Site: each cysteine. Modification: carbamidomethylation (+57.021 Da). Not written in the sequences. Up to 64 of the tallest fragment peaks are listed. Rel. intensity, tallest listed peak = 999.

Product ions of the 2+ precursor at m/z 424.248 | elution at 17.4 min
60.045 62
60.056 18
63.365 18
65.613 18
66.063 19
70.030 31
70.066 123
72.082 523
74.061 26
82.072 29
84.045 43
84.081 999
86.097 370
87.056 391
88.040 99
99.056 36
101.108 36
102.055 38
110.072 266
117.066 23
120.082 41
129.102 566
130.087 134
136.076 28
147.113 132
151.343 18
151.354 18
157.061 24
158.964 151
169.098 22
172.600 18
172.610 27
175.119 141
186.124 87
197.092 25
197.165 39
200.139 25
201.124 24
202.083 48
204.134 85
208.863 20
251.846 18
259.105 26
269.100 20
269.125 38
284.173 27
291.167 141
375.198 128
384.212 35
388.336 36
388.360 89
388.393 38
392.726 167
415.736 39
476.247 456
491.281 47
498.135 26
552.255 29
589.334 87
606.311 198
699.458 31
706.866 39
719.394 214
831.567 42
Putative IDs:
1) KIDSLSGK [very strong]
Chemical formula: C36H66N10O13
Bond coverage: 6 of 7
Order not fixed by the main ion series: S4-L5
Interpreted peaks: 147.113 (y1), 204.134 (y2), 291.167 (y3), 491.281 (y5), 606.311 (y6), 719.394 (y7), 129.102 (y1-H2O), 130.087 (y1-NH3), 186.124 (y2-H2O), 101.108 (a1), 415.736 (precursor-NH3++), 60.045 (imm(S)), 84.081 (imm(K-NH3)), 86.097 (imm(L/I)), 88.040 (imm(D))

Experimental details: Conditions of this sample: organism: Treponema phagedenis; material: cell pellet. Protein cleavage by trypsin. Which instrument? Q Exactive.